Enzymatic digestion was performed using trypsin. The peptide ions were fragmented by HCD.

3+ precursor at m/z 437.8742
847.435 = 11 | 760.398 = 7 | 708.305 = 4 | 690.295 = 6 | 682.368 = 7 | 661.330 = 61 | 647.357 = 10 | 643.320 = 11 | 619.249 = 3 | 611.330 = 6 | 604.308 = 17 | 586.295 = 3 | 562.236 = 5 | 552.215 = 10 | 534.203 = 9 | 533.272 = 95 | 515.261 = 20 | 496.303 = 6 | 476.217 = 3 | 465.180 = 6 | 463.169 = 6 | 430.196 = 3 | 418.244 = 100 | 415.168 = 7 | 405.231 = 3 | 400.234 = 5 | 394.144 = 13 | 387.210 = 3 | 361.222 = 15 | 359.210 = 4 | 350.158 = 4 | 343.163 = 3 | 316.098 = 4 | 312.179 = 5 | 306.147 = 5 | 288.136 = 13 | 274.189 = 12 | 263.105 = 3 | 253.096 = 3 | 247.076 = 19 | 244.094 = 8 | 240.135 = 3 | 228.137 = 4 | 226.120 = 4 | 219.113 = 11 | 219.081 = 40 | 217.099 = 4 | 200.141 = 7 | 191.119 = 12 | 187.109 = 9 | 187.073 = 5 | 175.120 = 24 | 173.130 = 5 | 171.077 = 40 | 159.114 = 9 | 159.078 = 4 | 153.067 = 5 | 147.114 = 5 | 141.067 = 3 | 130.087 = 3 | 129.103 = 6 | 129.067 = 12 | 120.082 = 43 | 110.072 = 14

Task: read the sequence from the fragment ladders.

The neutral mass of the precursor (m/z 437.8742, 3+) is 1310.601 Da.

y series (read from the C-terminus; start 19.018, water plus a proton):
y1 175.120: +156.102 = R
y2 274.189: +99.069 = V
y3 361.222: +87.033 = S
y4 418.244: +57.022 = G
y5 533.272: +115.028 = D
y6 604.308: +71.036 = A
y7 661.330: +57.022 = G
y8 760.398: +99.068 = V
y9 847.435: +87.037 = S
From the last y ion up to MH+: 464.17 = an unresolved gap

Reading from the N-terminal end, the b series starts at a proton (1.007):
b2 247.076: +246.069 = tentatively D + M, order unknown
b3 394.144: +147.068 = F
b4 465.180: +71.036 = A
b5 552.215: +87.035 = S
b(n) 708.305: +156.090 = tentatively R, or G + V, order unknown

These steps get as far as (246.069 Da)FASVGADGSVR, leaving the gaps open.

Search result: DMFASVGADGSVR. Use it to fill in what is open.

246.069: DM, 246.067 by calculation
Calculated mass 1310.593 Da; observed 1310.601 Da.

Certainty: 0.99
Peak annotations: 418.244 y4; 533.272 y5; 661.330 y7; 120.082 F immonium; 219.081 a2; 175.120 y1; 515.261 y5-H2O; 247.076 b2; 604.308 y6; 361.222 y3; 394.144 b3; 288.136 int FAS-H2O; 191.119 int FA-CO; 129.067 int GA; 274.189 y2; 643.320 y7-H2O; 847.435 y9; 219.113 int FA; 552.215 b5; 159.114 int SV-CO; 534.203 b5-H2O; 187.109 int SV; 244.094 int GAD; 760.398 y8; 690.295 b7-H2O; 465.180 b4; 187.073 int AD; 400.234 y4-H2O; 306.147 int FAS; 708.305 b7; 350.158 int MFA; 228.137 int VGA; 159.078 int AS; 141.067 int AS-H2O; 586.295 y6-H2O; 343.163 int VGAD